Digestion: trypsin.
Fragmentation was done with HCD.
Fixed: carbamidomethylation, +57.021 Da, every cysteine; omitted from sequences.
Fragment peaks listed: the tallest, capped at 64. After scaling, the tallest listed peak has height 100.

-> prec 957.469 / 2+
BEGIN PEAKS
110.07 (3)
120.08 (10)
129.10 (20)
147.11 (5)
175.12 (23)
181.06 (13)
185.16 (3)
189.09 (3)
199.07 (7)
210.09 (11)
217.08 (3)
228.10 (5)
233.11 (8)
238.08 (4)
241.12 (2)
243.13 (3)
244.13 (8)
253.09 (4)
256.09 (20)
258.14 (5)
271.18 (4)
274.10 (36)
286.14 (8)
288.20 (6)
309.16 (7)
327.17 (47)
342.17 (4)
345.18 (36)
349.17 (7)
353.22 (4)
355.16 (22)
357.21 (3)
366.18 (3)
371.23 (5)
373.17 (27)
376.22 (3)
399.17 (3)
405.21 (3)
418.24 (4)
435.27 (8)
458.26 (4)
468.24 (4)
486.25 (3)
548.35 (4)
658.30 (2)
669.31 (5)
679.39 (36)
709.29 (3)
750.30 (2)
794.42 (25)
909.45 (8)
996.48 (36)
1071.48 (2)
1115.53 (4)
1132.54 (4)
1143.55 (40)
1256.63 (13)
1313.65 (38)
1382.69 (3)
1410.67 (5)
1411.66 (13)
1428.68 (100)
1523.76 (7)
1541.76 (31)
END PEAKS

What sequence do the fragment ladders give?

Precursor m/z 957.469 at 2+ works out to 1912.923 Da neutral mass.

The y series is read from the C-terminus and starts from water plus a proton (19.018):
y1 175.12: +156.10 = R
y2 288.20: +113.08 = L/I
y3 435.27: +147.07 = F
y4 548.35: +113.08 = L/I
y5 679.39: +131.04 = M
y6 794.42: +115.03 = D
y7 909.45: +115.03 = D
y8 996.48: +87.03 = S
y9 1143.55: +147.07 = F
y10 1256.63: +113.08 = L/I
y11 1313.65: +57.02 = G
y12 1428.68: +115.03 = maybe D
y13 1541.76: +113.08 = L/I
Between the last y ion and the whole peptide (MH+): 372.17 = maybe W + W

Starting from a proton (1.007), the b series reads from the N-terminus:
b2 217.08: +216.07 = maybe D + T, or E + S; order not shown
b3 274.10: +57.02 = G
b4 373.17: +99.07 = V
b5 486.25: +113.08 = L/I
b7 658.30: +172.05 = maybe D + G; order not shown

These singly charged ions give only part of the sequence: [gap 216.07]GVL[gap 115.03]GLFSDDMLFLR. L stands for leucine or isoleucine, which have the same mass.

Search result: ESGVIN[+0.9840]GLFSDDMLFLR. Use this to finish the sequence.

- ES: calculated 216.075, observed 216.07
- N[+0.9840]: calculated 115.027, observed 115.03
Peptide mass: 1912.924 Da (calculated).

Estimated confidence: almost certain, 99%
Peak labels: 1428.68 = y12, 1143.55 = y9, 1313.65 = y11, 274.10 = b3, 345.18 = a4, 679.39 = y5, 996.48 = y8, 1541.76 = y13, 373.17 = b4, 794.42 = y6, 175.12 = y1, 355.16 = b4-H2O, 256.09 = b3-H2O, 1411.66 = y12-NH3, 1256.63 = y10, 120.08 = imm F, 909.45 = y7, 286.14 = IN[+0.9840]G internal, 435.27 = y3, 244.13 = SGV internal, 1523.76 = y13-H2O, 199.07 = b2-H2O, 288.20 = y2, 1410.67 = y12-H2O, 548.35 = y4, 468.24 = b5-H2O, 271.18 = y2-NH3, 418.24 = y3-NH3, 458.26 = a5, 217.08 = b2, 405.21 = GLFS internal, 357.21 = SGVI internal, 189.09 = a2, 486.25 = b5, 658.30 = b7